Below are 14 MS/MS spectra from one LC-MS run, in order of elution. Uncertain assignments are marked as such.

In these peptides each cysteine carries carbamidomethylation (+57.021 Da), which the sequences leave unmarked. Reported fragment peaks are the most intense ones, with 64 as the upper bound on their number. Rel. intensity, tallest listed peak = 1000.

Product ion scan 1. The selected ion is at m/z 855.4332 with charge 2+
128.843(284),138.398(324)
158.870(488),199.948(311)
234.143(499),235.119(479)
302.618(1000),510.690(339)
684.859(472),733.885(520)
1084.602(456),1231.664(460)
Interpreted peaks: y2+ 234.143 | y10+ 1084.602 | y11+ 1231.664 | y12++ 684.859
Sequence: ENPHFYVSTTLSVSK at M+1
Probability correct: 0.90

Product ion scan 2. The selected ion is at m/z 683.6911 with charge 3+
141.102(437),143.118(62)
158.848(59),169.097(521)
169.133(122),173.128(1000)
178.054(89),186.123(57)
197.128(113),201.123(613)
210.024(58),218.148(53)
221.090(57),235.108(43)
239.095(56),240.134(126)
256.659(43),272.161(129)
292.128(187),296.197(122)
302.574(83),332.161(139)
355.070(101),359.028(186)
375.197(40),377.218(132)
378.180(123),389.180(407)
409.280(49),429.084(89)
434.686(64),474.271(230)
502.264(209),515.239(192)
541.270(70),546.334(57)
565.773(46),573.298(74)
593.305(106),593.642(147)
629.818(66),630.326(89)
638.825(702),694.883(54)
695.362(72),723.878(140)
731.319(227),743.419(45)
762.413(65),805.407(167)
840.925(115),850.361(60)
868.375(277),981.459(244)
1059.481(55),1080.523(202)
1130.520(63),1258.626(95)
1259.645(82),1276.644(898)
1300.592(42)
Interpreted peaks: none
Sequence: unassigned

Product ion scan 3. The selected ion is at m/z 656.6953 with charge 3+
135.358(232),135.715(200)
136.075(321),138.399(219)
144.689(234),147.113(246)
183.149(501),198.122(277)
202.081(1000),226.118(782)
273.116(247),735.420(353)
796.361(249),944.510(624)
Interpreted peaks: y1+ 147.113 | y8+ 944.510 | y13++ 735.420 | b2+ 202.081 | b3+ 273.116 | internal PQ-CO 198.122 | internal PQ 226.118 | immonium Y 136.075
Sequence: SNAPQPITITPHYLISSK at M+1
Probability correct: 0.90

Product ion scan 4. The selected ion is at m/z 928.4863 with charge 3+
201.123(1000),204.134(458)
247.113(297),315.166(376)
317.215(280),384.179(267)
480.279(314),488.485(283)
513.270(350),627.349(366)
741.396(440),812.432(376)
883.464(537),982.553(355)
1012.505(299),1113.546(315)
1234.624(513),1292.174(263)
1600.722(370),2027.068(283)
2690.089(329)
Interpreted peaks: y2+ 204.134 | y3+ 317.215 | y4+ 480.279 | y5+ 627.349 | y6+ 741.396 | y7+ 812.432 | y8+ 883.464 | y9+ 1012.505 | y10+ 1113.546 | y15+ 1600.722 | b2+ 201.123 | b3+ 315.166
Sequence: TVNPNTSLIKIDGVESTEAANFYLGK at M+2
Probability correct: 0.75
Not ruled out: TVNPN[Deamidated]TSLIKIDGVESTEAANFYLGK at M+1, 0.15
A deamidated peptide is hard to tell from a heavier isotope of the unmodified one.

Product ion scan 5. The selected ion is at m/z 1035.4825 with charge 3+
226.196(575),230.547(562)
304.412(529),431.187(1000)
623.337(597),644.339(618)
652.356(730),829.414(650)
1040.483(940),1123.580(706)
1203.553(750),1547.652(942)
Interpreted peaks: y6+ 652.356 | y10+ 1040.483 | y11+ 1203.553 | y14+ 1547.652 | b4+ 431.187
Sequence: SNTQIM[Oxidation]PGGQGLLQLDNDYTGDDFSASLK at M+3
Probability correct: 0.20
Not ruled out: SNTQIM[Oxidation]PGGQ[Deamidated]GLLQLDNDYTGDDFSASLK at M+2, 0.15; SNTQIM[Oxidation]PGGQGLLQ[Deamidated]LDNDYTGDDFSASLK at M+2, 0.10
A deamidated peptide is hard to tell from a heavier isotope of the unmodified one.

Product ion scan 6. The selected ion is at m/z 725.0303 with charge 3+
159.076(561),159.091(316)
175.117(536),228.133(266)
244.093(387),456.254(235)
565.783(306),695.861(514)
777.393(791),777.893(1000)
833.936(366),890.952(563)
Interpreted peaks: y1+ 175.117 | y10++ 565.783 | y12++ 695.861 | y13++ 777.393 | y14++ 833.936 | y15++ 890.952 | b3+ 244.093 | a2+ 159.076 | internal NL 228.133 | y13++ 13C 777.893
Sequence: DAGFNLYFLGYPAANPERR at M+2
Probability correct: 0.90

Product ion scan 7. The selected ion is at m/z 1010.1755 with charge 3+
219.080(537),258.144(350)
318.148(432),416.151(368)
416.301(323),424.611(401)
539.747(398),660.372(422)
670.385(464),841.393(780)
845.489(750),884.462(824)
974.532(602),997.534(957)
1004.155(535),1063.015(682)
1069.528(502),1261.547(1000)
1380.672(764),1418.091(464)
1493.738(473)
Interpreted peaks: y5+ 660.372 | y7+ 845.489 | y8+ 974.532 | y11+ 1380.672 | y12+ 1493.738 | b6+ 670.385 | b8+ 884.462 | y2-H2O+ 258.144 | p-NH3+++ 1004.155 | internal M[Oxidation]A 219.080
Sequence: EGIKLEDVIFGDM[Oxidation]AINYEEGKWVVEK at M+1
Probability correct: 0.90

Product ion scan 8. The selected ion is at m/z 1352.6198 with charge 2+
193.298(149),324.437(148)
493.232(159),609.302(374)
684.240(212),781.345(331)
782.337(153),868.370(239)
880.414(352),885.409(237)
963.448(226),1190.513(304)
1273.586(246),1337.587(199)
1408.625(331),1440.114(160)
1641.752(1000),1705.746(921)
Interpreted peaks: y5+ 609.302 | y7+ 781.345 | y8+ 880.414 | y10+ 1190.513 | y11+ 1337.587 | y12+ 1408.625 | y15+ 1705.746 | b9+ 885.409 | y9-CH4SO+ 963.448 | y11-CH4SO+ 1273.586 | y15-CH4SO+ 1641.752 | b9-NH3+ 868.370
Sequence: AIINGEGDDLPEAAFYM[Oxidation]VGDFESAR at M+1
Probability correct: 0.90

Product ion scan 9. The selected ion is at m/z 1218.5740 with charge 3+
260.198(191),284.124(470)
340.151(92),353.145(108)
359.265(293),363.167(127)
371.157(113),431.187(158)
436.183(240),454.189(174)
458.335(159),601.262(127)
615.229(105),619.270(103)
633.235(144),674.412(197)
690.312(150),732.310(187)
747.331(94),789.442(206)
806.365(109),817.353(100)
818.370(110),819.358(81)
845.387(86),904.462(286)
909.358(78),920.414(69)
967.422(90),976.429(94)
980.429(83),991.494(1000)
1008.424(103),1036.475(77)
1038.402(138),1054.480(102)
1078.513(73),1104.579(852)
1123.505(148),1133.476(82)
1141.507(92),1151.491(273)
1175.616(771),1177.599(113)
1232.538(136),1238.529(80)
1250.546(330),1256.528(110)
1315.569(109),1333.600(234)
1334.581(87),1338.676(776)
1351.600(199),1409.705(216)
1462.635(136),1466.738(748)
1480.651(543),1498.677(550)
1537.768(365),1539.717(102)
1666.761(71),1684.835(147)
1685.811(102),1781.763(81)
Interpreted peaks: none
Sequence: unknown

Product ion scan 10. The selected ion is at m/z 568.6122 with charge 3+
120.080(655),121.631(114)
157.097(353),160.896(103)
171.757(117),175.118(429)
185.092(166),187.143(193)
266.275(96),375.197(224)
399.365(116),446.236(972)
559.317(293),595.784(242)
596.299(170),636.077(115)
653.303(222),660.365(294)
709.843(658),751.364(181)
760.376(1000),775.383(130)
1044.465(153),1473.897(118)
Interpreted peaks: y1+ 175.118 | y3+ 375.197 | y4+ 446.236 | y5+ 559.317 | y6+ 660.365 | y10++ 595.784 | y11++ 653.303 | y12++ 709.843 | b2+ 185.092 | b7+ 760.376 | b9+ 1044.465 | y13-H2O++ 751.364 | a2+ 157.097 | immonium F 120.080
Sequence: SPTLDVFFDTIAAER + a sodium ion in place of a proton (+21.982 Da) (site open)
Probability correct: 0.90

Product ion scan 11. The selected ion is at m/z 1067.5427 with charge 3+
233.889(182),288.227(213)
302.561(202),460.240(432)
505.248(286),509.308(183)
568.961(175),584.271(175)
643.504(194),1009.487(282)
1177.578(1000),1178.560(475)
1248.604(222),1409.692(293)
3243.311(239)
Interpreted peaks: y10+ 1009.487 | y10++ 505.248 | y12+ 1177.578 | y13+ 1248.604 | y28-NH3++ 1409.692
Sequence: TGGFLFPILSQAYQNGPSAAPAPAGGQFGYGR at M+3
Probability correct: 0.45
Not ruled out: TGGFLFPILSQAYQN[Deamidated]GPSAAPAPAGGQFGYGR at M+2, 0.10
A deamidated peptide is hard to tell from a heavier isotope of the unmodified one.

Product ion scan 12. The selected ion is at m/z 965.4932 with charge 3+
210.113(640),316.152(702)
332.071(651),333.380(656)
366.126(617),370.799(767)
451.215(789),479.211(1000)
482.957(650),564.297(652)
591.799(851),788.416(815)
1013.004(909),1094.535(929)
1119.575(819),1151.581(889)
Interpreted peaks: y19++ 1013.004 | y20++ 1094.535 | b3+ 316.152 | b4+ 479.211 | a4+ 451.215
Sequence: ISDYIIYSVEAGVIDKVVEM[Oxidation]YGPSTK at M+2
Probability correct: 0.60

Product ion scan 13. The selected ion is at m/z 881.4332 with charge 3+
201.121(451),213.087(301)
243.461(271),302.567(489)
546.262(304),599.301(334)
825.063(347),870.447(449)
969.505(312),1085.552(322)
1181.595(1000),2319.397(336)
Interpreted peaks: y8+ 870.447 | y9+ 969.505 | y11+ 1181.595 | b2+ 201.121 | internal PD 213.087 | internal PETTIG 599.301
Sequence: TVFAM[Oxidation]PETTIGFFPDVGGSFFLSR at M+3
Probability correct: 0.60

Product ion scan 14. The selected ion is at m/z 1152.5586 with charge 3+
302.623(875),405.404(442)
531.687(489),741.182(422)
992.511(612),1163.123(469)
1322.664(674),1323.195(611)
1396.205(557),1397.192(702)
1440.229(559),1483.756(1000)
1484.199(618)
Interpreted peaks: y8+ 992.511 | y20++ 1163.123 | y23++ 1322.664 | y24++ 1396.205
Sequence: DTSNASSFGFDVTSSQRETLAFLAQVEYNLR at M+2
Probability correct: 0.55

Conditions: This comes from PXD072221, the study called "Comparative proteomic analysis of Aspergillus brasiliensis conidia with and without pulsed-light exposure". The material is from Aspergillus brasiliensis CBS 101740. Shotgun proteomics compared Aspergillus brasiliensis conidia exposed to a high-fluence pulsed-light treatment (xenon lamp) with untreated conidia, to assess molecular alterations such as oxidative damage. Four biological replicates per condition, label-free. Recorded for this sample: strain: CBS 101740; material: conidia; treatment: pulsed light; dose: 1.24 J/cm2. For digestion, trypsin was used. The instrument used was Q Exactive HF.